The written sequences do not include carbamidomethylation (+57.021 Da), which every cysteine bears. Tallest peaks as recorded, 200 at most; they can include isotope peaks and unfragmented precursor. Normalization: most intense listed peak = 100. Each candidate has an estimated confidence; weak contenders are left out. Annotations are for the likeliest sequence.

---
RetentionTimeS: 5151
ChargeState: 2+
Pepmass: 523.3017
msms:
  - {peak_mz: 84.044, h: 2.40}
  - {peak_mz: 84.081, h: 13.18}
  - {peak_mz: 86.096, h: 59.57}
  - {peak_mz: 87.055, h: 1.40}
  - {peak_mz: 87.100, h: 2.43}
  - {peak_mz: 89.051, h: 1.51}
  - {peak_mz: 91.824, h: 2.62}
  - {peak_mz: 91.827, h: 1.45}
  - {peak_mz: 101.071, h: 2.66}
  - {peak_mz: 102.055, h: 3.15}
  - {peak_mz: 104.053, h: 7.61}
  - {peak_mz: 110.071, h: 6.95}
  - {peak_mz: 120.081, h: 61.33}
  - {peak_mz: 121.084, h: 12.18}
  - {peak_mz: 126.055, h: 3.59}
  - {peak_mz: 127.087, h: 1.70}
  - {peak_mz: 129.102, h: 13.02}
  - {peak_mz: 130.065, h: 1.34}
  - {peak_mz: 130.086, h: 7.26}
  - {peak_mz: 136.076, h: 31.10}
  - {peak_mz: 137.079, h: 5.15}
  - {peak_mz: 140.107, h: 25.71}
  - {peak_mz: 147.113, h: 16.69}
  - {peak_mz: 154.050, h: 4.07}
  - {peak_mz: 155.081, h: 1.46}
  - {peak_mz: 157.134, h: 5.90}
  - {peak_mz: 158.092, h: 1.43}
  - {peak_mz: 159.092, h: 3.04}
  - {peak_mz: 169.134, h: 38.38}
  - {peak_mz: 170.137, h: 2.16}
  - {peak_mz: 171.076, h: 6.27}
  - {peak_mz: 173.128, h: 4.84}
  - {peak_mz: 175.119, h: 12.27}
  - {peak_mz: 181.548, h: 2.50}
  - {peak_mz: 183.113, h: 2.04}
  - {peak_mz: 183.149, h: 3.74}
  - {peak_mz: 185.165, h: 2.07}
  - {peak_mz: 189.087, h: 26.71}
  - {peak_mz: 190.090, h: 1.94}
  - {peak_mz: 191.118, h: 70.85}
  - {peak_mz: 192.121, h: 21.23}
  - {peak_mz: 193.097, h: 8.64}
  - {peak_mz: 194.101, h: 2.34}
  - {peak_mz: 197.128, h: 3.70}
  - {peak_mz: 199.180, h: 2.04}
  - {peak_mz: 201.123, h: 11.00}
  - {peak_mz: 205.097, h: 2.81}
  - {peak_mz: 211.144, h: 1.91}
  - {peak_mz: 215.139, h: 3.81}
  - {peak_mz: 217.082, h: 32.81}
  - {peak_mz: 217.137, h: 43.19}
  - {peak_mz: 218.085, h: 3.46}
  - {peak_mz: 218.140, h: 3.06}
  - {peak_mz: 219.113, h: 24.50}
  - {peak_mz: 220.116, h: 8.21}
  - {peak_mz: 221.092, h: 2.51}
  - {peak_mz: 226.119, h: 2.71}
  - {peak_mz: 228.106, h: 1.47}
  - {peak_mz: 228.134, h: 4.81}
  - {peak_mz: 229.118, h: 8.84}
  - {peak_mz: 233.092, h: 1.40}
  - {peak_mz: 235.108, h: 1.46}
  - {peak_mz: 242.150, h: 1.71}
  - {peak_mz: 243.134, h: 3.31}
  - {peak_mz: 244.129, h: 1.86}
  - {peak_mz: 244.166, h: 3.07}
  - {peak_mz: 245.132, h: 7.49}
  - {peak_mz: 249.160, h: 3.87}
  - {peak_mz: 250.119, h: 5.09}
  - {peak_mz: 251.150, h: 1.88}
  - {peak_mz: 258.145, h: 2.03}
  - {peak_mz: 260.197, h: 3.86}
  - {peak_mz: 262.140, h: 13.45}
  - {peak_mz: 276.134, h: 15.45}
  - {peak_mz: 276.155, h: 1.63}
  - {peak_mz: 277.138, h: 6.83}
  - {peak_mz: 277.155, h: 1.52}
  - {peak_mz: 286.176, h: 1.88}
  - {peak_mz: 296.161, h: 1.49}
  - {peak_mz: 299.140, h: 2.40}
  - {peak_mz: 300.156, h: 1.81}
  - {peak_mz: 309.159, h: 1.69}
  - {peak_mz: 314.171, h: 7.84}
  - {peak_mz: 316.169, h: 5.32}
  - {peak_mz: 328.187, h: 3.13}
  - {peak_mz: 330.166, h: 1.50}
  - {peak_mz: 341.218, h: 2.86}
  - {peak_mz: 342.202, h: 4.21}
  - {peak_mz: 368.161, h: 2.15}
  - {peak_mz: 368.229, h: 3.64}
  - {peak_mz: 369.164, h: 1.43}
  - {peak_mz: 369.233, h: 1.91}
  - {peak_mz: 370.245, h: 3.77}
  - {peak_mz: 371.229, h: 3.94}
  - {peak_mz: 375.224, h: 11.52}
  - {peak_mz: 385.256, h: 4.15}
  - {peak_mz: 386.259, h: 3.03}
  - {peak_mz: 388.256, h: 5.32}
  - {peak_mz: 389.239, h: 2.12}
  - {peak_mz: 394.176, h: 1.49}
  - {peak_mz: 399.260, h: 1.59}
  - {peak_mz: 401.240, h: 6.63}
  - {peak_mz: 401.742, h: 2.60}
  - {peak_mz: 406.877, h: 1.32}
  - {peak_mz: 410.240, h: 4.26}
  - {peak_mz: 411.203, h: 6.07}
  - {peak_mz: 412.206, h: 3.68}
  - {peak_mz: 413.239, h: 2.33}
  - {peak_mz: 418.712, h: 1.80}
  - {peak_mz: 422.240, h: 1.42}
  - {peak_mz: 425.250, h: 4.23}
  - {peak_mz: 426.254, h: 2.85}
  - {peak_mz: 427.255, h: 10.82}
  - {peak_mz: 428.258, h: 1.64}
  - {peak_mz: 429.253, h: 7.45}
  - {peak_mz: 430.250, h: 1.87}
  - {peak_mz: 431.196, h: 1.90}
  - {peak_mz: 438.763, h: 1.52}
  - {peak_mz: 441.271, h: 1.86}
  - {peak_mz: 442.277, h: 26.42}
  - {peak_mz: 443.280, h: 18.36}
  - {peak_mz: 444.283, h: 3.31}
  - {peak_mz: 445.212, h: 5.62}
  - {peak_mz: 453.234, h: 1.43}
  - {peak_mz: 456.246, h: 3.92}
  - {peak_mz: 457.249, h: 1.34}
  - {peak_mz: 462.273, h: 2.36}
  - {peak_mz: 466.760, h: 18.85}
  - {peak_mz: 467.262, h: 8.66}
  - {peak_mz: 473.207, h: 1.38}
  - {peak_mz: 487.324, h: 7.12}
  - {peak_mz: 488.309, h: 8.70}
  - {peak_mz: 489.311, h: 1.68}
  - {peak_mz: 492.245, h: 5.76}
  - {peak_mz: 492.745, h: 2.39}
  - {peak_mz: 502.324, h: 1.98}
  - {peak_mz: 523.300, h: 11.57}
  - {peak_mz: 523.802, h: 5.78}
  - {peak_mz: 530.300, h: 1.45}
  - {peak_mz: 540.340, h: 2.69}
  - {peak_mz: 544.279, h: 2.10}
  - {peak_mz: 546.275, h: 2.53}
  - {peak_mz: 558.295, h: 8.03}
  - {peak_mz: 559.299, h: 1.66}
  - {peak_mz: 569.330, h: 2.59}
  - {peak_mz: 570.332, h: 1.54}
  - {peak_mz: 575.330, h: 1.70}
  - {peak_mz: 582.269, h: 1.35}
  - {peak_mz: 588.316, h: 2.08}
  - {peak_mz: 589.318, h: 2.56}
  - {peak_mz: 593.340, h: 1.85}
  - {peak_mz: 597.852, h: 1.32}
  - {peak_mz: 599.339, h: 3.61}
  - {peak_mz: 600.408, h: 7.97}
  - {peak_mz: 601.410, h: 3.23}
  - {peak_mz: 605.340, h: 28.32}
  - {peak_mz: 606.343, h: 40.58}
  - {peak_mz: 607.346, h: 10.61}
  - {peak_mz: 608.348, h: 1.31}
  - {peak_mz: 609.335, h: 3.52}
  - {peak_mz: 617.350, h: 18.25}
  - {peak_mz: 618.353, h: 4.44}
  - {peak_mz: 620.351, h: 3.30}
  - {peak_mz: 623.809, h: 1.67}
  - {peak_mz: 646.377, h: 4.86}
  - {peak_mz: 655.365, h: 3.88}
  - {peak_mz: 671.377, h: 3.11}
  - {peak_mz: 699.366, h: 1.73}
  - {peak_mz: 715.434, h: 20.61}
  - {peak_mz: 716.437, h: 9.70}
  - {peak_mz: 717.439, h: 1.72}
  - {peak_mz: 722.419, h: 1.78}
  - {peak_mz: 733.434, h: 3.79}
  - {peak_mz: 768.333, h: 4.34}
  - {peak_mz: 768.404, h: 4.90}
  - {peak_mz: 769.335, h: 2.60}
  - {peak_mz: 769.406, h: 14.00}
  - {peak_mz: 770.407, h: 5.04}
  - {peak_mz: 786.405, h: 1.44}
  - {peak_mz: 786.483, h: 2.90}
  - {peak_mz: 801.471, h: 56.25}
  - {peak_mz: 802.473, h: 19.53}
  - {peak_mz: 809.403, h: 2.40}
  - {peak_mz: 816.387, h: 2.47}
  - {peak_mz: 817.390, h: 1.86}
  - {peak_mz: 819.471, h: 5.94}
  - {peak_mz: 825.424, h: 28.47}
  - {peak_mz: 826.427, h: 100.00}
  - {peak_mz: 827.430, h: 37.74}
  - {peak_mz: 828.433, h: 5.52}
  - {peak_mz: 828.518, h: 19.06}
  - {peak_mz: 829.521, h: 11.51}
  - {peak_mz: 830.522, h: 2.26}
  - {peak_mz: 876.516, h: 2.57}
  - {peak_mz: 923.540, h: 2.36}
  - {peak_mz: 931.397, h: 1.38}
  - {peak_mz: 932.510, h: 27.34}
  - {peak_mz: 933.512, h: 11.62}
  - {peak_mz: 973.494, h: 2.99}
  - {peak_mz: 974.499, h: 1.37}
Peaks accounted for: [(84.044, "E-H2O immonium"), (84.081, "K-NH3 immonium"), (86.096, "L/I immonium"), (87.100, "L/I immonium M+1"), (102.055, "E immonium"), (104.053, "M immonium"), (129.102, "y1-H2O"), (130.086, "y1-NH3"), (147.113, "y1"), (217.137, "a2"), (218.140, "a2 M+1"), (244.129, "y2-H2O"), (245.132, "b2"), (262.140, "y2"), (342.202, "internal ILD"), (375.224, "y3"), (401.240, "y6++"), (401.742, "y6++ M+1"), (427.255, "internal K[Propionyl]EI"), (428.258, "internal K[Propionyl]EI M+1"), (429.253, "b3"), (445.212, "internal MK[Propionyl]E"), (466.760, "y7++"), (467.262, "y7++ M+1"), (488.309, "y4"), (489.311, "y4 M+1"), (523.300, "p++"), (523.802, "p++ M+1"), (530.300, "a4"), (540.340, "internal K[Propionyl]EIL"), (558.295, "b4"), (559.299, "b4 M+1"), (599.339, "y5-H2O"), (617.350, "y5"), (618.353, "y5 M+1"), (671.377, "b5"), (801.471, "y6"), (802.473, "y6 M+1"), (932.510, "y7"), (933.512, "y7 M+1")]
Top candidate: LMK[Propionyl]EILDK
Match probability: 90%
PTMs: propionylation on K3
Theoretical neutral mass: 1044.5889 Da
Precursor mass error: -0.1 ppm
Bonds covered: 7 of 7
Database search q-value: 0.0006
Observed mass: 1044.589 Da
Order taken from the database: none

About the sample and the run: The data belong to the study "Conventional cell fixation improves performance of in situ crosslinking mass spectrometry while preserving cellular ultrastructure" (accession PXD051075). Organisms in this study: Escherichia coli and Homo sapiens. The sample: strain: A549; material: cells; treatment: no fixation; dose: 1 mM labeling reagent; time: 30 min labeling; medium: Ham's F-12K with 10% FBS. Protease used: trypsin. Note that the data were acquired on Orbitrap Eclipse with HCD fragmentation.